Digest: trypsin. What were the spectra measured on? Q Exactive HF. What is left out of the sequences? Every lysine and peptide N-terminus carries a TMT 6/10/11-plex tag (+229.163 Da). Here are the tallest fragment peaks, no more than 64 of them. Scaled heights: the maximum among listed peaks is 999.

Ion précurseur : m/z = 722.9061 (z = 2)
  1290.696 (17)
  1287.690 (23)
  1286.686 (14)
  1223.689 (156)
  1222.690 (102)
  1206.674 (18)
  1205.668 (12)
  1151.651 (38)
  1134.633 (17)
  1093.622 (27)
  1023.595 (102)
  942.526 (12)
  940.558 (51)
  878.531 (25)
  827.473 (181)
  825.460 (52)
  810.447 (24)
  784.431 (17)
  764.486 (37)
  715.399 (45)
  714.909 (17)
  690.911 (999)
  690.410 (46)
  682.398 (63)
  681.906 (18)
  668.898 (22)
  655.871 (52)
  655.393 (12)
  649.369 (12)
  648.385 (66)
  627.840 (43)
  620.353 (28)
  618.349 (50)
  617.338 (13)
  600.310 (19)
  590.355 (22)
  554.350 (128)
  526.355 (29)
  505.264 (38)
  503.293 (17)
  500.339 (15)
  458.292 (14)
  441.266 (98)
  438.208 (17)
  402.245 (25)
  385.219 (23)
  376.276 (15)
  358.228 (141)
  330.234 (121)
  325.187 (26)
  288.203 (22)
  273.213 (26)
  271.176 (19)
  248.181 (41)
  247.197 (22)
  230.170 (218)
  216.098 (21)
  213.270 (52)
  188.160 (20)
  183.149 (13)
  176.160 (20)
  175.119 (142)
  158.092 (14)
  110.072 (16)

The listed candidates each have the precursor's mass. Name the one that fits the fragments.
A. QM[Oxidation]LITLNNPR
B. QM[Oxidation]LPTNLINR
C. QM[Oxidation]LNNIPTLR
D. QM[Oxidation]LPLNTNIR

Best fit: D
Compare the matched b and y ions: 6 for A, 8 for B, 7 for C and 12 for D.

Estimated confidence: 99%
Explained peaks: {"690.911": "parent-CH4SO++", "230.170": "tag ion", "827.473": "y7", "175.119": "y1", "358.228": "b1", "554.350": "b3-CH4SO", "330.234": "a1", "1023.595": "y9-CH4SO", "441.266": "b2-CH4SO", "940.558": "y8", "618.349": "b3", "715.399": "b4", "505.264": "b2", "764.486": "b5-CH4SO", "1093.622": "b8-CH4SO", "325.187": "PLN internal", "402.245": "y3", "878.531": "b6-CH4SO", "810.447": "y7-NH3", "385.219": "y3-NH3", "288.203": "y2", "590.355": "a3", "271.176": "y2-NH3", "600.310": "y5-NH3", "503.293": "y4", "158.092": "y1-NH3", "617.338": "y5", "942.526": "b6"}